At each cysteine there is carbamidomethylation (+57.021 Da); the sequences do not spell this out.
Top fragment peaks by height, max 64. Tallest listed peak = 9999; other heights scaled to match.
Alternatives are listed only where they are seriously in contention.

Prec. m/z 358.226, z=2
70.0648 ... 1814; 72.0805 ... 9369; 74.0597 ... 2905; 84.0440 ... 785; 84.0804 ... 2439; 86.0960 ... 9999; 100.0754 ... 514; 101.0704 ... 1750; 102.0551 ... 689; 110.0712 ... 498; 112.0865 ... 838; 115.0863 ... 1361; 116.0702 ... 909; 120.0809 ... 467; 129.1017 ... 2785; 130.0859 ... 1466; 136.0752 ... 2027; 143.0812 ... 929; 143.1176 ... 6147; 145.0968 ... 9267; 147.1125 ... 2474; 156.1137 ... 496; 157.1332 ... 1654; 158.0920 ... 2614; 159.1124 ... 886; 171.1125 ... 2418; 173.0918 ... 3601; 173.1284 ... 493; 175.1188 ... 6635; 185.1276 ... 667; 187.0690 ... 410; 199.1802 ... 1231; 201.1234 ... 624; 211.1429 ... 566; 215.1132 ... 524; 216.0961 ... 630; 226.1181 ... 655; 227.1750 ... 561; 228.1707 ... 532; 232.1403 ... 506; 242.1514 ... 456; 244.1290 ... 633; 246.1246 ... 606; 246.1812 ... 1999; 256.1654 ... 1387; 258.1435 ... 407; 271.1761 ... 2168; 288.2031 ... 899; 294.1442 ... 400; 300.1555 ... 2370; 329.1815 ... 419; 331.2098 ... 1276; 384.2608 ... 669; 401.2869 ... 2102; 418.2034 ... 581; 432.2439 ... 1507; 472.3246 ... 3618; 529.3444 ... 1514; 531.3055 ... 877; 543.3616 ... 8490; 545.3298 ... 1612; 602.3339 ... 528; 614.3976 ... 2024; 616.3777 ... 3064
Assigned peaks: 175.1188 -> y1 +R; 288.2031 -> y2 +I; 401.2869 -> y3 +L; 472.3246 -> y4 +A; 543.3616 -> y5 +A; 614.3976 -> y6 +A; 173.0918 -> b2 +TA; 244.1290 -> b3 +A; 158.0920 -> y1-NH3; 271.1761 -> y2-NH3; 384.2608 -> y3-NH3; 226.1181 -> b3-H2O; 74.0597 -> a1; 145.0968 -> a2; 115.0863 -> int. AA-CO; 143.0812 -> int. AA; 157.1332 -> int. AL-CO; 185.1276 -> int. AL; 199.1802 -> int. LI-CO; 227.1750 -> int. LI; 256.1654 -> int. AAL; 86.0960 -> immonium L/I; 112.0865 -> immonium R-NH3
Peptide: TAAALIR
Certainty: 99%
Alternatives: none
Modified residues: none
Theoretical neutral mass: 714.4388 Da
Share of listed intensity explained: 52%
Cleavages seen: 6 of 6
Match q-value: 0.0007
Protein: Myosin-D (Q9XYF6)
Location: 11-17
Precursor neutral mass: 714.437 Da
Stretches of unproven order: none

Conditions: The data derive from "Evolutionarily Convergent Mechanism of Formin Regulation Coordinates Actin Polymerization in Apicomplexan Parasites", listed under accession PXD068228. The material is from Toxoplasma gondii ME49. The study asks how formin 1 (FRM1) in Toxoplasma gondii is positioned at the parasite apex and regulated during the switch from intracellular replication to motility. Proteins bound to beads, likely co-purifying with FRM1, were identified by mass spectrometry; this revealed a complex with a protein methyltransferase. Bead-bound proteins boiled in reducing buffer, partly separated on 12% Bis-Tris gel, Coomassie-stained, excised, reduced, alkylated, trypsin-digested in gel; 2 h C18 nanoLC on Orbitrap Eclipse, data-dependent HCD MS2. Recorded for this sample: strain: ME49; extract: in-gel tryptic digest. The digest was prepared with trypsin. The data come from Orbitrap Eclipse.